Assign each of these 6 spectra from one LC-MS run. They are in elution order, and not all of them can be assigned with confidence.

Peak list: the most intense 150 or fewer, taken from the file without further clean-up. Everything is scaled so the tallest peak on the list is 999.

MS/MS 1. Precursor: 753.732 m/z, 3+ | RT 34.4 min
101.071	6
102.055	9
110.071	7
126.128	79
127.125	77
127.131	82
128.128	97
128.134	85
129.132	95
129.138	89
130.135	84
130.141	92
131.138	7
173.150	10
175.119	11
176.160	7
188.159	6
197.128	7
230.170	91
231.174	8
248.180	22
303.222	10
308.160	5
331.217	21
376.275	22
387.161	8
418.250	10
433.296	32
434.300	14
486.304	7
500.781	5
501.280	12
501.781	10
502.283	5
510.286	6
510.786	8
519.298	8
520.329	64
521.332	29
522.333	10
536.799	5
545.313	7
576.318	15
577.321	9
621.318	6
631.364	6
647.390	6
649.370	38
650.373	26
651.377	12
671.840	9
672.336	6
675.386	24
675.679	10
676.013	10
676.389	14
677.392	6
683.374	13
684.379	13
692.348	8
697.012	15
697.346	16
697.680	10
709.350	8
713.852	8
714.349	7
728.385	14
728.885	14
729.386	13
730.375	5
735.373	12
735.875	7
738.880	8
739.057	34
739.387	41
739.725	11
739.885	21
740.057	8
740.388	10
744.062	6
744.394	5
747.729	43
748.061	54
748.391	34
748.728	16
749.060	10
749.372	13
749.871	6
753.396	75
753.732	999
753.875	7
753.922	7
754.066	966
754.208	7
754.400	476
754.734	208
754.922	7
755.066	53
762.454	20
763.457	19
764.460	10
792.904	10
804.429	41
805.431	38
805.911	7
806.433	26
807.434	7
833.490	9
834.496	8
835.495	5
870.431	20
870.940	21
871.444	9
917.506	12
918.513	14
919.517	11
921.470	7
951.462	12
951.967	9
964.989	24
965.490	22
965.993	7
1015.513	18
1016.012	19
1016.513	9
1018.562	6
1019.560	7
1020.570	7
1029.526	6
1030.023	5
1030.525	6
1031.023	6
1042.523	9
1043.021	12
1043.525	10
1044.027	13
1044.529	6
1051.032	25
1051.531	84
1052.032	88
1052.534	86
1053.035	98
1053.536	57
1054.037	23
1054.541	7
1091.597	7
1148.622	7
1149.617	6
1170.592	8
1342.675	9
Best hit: unassigned

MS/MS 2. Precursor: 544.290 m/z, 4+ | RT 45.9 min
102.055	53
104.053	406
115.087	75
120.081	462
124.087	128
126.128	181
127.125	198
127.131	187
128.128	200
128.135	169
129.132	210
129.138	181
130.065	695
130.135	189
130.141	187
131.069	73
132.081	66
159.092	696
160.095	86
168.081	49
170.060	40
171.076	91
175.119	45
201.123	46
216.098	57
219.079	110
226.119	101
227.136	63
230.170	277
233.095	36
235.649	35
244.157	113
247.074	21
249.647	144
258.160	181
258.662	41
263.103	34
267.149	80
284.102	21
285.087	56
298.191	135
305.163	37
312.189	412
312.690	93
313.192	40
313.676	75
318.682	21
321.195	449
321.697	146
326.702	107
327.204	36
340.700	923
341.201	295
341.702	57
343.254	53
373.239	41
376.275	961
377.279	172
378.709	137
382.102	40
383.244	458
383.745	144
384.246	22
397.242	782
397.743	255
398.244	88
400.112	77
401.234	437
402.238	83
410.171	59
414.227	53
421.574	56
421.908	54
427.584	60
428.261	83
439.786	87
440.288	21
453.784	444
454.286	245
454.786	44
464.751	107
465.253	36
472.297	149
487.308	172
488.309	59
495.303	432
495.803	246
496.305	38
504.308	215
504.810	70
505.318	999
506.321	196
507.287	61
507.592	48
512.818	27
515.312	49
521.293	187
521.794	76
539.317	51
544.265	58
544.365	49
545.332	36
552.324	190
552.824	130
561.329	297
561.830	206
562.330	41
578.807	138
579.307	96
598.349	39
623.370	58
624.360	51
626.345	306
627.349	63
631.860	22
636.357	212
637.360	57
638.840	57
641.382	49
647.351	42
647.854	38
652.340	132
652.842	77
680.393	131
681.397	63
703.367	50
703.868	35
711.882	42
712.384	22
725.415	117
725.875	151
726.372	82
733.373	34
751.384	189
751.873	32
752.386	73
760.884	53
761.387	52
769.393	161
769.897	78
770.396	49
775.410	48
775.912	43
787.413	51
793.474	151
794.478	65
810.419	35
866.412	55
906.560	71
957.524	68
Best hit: no reliable match

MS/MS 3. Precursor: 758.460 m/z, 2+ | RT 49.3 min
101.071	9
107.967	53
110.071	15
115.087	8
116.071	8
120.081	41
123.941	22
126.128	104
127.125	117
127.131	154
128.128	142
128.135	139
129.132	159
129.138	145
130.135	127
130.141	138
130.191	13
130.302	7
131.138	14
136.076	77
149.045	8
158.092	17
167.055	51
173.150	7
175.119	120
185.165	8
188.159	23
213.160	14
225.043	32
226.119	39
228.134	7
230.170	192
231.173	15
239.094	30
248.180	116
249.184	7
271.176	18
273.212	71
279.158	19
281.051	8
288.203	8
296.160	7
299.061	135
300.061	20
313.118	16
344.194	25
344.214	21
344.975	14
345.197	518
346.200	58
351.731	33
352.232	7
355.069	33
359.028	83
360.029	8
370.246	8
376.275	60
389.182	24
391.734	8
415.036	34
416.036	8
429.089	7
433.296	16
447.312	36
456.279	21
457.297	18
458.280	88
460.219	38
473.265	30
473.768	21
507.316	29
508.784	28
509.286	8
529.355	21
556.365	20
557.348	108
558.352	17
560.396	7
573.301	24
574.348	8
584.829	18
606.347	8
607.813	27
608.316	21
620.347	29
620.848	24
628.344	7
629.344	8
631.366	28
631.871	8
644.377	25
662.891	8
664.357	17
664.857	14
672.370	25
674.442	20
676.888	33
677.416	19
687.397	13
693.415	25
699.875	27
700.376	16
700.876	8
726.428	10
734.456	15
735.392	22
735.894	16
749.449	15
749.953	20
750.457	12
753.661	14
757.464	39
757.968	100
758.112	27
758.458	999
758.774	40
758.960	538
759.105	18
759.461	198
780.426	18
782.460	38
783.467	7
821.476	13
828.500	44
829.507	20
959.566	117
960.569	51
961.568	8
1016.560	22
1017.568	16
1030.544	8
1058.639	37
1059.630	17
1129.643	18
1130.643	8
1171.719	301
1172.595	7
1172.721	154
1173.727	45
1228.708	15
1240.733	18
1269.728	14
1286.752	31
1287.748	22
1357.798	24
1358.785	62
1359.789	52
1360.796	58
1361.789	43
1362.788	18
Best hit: (tmt)-N(deam)LVPQYAIVIR
Certainty: 99%
Also possible: nothing close
Chemical formula: C68[13C]4H119N16[15N]O18
Identified fragments:
- immonium Q, 101.071
- reporter, 126.128
- reporter, 127.125
- reporter, 127.131
- reporter, 128.128
- reporter, 128.135
- reporter, 129.132
- reporter, 129.138
- reporter, 130.135
- reporter, 130.141
- reporter, 131.138
- immonium Y, 136.076
- y1-NH3+, 158.092
- y1+, 175.119
- internal-LV-CO, 185.165
- internal-LV, 213.160
- internal-PQ, 226.119
- whole tag, 230.170
- whole tag 13C, 231.173
- y2-NH3+, 271.176
- y2+, 288.203
- b1+, 345.197
- b1+ 13C, 346.200
- y3-NH3+, 370.246
- internal-PQY, 389.182
- b2+, 458.280
- internal-PQYA, 460.219
- a3+, 529.355
- b3+, 557.348
- b3+ 13C, 558.352
- internal-PQYAI, 573.301
- internal-PQYAIV, 672.370
- y6+, 734.456
- prec-H2O++, 749.449
- prec-H2O++ 13C, 749.953
- prec-H2O++ 13C2, 750.457
- prec++, 758.458
- prec++ 13C, 758.960
- prec++ 13C2, 759.461
- b5+, 782.460
- b5+ 13C, 783.467
- y8+, 959.566
- y8+ 13C, 960.569
- y8+ 13C2, 961.568
- b7+, 1016.560
- b7+ 13C, 1017.568
- y9+, 1058.639
- b8+, 1129.643
- b8+ 13C, 1130.643
- y10+, 1171.719
- y10+ 13C, 1172.721
- y10+ 13C2, 1173.727
- b9+, 1228.708

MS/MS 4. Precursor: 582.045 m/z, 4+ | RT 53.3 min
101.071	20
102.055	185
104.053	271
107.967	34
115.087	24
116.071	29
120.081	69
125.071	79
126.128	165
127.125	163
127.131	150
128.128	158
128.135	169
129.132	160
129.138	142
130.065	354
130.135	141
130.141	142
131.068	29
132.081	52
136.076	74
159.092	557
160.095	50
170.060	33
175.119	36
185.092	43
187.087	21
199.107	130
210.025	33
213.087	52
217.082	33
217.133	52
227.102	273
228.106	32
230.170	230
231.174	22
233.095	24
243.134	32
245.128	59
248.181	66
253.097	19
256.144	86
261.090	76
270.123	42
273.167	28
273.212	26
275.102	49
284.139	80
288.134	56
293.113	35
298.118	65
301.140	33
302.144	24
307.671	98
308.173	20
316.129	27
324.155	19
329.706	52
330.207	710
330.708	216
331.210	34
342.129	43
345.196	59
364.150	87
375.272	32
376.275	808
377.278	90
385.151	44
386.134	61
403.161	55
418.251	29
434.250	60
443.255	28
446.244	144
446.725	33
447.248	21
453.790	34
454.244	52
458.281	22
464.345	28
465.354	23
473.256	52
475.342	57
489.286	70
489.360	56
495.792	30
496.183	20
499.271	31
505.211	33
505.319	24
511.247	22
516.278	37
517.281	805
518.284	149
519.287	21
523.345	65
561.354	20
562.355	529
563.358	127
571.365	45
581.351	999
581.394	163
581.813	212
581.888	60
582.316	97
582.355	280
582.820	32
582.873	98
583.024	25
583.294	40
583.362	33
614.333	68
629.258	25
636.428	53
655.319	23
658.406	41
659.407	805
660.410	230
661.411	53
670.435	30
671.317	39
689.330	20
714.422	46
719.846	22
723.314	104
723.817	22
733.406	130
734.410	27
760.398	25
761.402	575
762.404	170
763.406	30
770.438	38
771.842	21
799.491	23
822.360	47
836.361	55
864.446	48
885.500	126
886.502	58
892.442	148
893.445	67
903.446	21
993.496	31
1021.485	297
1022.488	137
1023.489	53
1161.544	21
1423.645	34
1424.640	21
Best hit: (tmt)-DTAPFMEW(ox)TDPEPWK(tmt) at M+1
Certainty: 90%
Also possible: nothing close
Chemical formula: C102[13C]8H156N20[15N]2O31S
Identified fragments:
- immonium E, 102.055
- immonium M, 104.053
- immonium F, 120.081
- reporter, 126.128
- reporter, 127.125
- reporter, 127.131
- reporter, 128.128
- reporter, 128.135
- reporter, 129.132
- reporter, 129.138
- reporter, 130.135
- reporter, 130.141
- immonium W, 159.092
- immonium W 13C, 160.095
- internal-DP-CO, 185.092
- internal-PE-CO, 199.107
- internal-DP, 213.087
- internal-TD, 217.082
- internal-PF-CO, 217.133
- internal-PE, 227.102
- internal-PE 13C, 228.106
- whole tag, 230.170
- whole tag 13C, 231.174
- internal-ME-CO, 233.095
- internal-PF, 245.128
- internal-PW-CO, 256.144
- internal-ME, 261.090
- y2-NH3++, 273.167
- internal-PW, 284.139
- internal-PEP, 324.155
- y3++, 330.207
- y3++ 13C, 330.708
- y3++ 13C2, 331.210
- internal-DPE, 342.129
- b1+, 345.196
- y1+, 376.275
- y1+ 13C, 377.278
- a2+, 418.251
- y5-H2O++, 434.250
- y5++, 443.255
- b2+, 446.244
- b2+ 13C, 447.248
- a3+, 489.286
- b3-H2O+, 499.271
- internal-PFME, 505.211
- b3+, 517.281
- b3+ 13C, 518.284
- b3+ 13C2, 519.287
- y2+, 562.355
- y2+ 13C, 563.358
- b4+, 614.333
- y3+, 659.407
- y3+ 13C, 660.410
- y3+ 13C2, 661.411
- a5+, 733.406
- a5+ 13C, 734.410
- b5+, 761.402
- b5+ 13C, 762.404
- b5+ 13C2, 763.406
- y4-H2O+, 770.438
- a6+, 864.446
- y5+, 885.500
- y5+ 13C, 886.502
- b6+, 892.442
- b6+ 13C, 893.445
- a7+, 993.496
- b7+, 1021.485
- b7+ 13C, 1022.488
- b7+ 13C2, 1023.489

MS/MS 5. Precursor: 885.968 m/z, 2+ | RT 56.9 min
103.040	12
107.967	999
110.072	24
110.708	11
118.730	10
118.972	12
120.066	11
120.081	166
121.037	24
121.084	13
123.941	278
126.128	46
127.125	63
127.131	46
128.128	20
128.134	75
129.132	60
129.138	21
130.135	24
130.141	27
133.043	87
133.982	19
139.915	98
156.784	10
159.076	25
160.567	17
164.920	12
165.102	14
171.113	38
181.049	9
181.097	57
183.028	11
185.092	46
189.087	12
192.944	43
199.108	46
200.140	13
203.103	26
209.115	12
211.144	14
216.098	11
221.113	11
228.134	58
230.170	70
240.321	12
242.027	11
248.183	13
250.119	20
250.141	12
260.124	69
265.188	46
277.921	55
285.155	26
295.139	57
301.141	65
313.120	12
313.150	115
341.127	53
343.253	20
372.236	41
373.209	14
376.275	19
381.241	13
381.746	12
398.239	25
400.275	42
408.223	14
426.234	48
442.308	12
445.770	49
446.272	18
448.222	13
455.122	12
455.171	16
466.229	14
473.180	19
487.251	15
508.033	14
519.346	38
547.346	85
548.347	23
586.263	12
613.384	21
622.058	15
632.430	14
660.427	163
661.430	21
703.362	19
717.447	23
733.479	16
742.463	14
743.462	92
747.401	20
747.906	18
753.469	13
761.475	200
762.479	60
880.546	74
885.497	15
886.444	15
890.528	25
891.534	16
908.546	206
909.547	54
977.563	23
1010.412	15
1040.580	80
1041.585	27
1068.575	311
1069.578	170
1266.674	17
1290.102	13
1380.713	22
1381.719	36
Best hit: (tmt)-LGFLTFC(cam)PTNLGTT
Certainty: 99%
Also possible: nothing close
Chemical formula: C78[13C]4H128N17[15N]O23S | Termini: one end was not made by the enzyme
Identified fragments:
- y1+, 120.066
- immonium F, 120.081
- immonium F 13C, 121.084
- reporter, 126.128
- reporter, 127.125
- reporter, 127.131
- reporter, 128.128
- reporter, 128.134
- reporter, 129.132
- reporter, 129.138
- reporter, 130.135
- reporter, 130.141
- immonium C(cam), 133.043
- y2-H2O+, 203.103
- y2+, 221.113
- whole tag, 230.170
- y3-H2O+, 260.124
- internal-NLG, 285.155
- internal-PTN-H2O, 295.139
- internal-PTN, 313.150
- b1+, 343.253
- y4-H2O+, 373.209
- b2+, 400.275
- internal-PTNL, 426.234
- internal-C(cam)PTN, 473.180
- y5-H2O+, 487.251
- a3+, 519.346
- b3+, 547.346
- b3+ 13C, 548.347
- a4+, 632.430
- b4+, 660.427
- b4+ 13C, 661.430
- y7+, 703.362
- a5+, 733.479
- b5-H2O+, 743.462
- b5+, 761.475
- b5+ 13C, 762.479
- a6+, 880.546
- b6-H2O+, 890.528
- b6-H2O+ 13C, 891.534
- b6+, 908.546
- b6+ 13C, 909.547
- a7+, 1040.580
- a7+ 13C, 1041.585
- b7+, 1068.575
- b7+ 13C, 1069.578
- b9+, 1266.674
- b10+, 1380.713
- b10+ 13C, 1381.719

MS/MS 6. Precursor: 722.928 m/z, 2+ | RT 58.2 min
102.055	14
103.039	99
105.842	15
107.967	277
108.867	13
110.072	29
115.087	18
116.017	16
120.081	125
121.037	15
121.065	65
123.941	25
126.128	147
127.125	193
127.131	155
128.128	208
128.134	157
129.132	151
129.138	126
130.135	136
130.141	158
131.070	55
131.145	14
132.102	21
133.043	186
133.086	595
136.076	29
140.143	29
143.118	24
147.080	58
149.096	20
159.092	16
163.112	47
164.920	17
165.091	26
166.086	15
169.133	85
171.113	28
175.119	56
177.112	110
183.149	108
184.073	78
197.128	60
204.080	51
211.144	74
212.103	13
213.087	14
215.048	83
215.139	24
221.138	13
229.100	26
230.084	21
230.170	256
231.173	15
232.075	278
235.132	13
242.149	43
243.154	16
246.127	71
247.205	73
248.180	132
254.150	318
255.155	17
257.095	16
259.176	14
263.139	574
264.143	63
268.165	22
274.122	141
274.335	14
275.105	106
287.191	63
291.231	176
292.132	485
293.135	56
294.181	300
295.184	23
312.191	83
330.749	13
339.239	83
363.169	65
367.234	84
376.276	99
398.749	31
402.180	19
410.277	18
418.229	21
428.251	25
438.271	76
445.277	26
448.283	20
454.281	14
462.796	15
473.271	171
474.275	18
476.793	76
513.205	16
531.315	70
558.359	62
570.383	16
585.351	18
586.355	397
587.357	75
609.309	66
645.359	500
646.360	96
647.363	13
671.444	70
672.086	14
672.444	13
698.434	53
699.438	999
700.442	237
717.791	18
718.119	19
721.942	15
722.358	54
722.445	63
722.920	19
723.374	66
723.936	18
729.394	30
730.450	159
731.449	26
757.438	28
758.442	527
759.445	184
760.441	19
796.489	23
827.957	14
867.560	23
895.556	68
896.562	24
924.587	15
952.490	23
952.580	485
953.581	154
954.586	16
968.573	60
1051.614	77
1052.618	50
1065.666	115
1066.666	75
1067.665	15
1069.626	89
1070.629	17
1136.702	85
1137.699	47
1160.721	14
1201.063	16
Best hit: (tmt)-GMLNIPITLPF
Certainty: 99%
Also possible: nothing close
Chemical formula: C66[13C]4H114N13[15N]O16S | Termini: one end was not made by the enzyme
Identified fragments:
- immonium F, 120.081
- reporter, 126.128
- reporter, 127.125
- reporter, 127.131
- reporter, 128.128
- reporter, 128.134
- reporter, 129.132
- reporter, 129.138
- reporter, 130.135
- reporter, 130.141
- reporter, 131.145
- y1+, 166.086
- whole tag, 230.170
- whole tag 13C, 231.173
- y2+, 263.139
- y2+ 13C, 264.143
- b1+, 287.191
- b2+, 418.229
- b3+, 531.315
- b4+, 645.359
- b4+ 13C, 646.360
- b4+ 13C2, 647.363
- prec++, 722.920
- a5+, 730.450
- a5+ 13C, 731.449
- b5+, 758.442
- b5+ 13C, 759.445
- b7+, 968.573
- b8-H2O+, 1051.614
- b8-H2O+ 13C, 1052.618
- b8+, 1069.626
- b8+ 13C, 1070.629

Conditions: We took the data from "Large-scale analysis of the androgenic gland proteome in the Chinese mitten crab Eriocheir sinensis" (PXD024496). The sample is from Eriocheir sinensis. Androgenic glands ground in liquid nitrogen, sonicated in lysis buffer, proteins digested; peptides likely fractionated and analysed by LC-MS/MS on a Q Exactive HF. The sample: material: androgenic gland. The digest was prepared with trypsin. Instrument used: Q Exactive HF. Fragmentation used: HCD.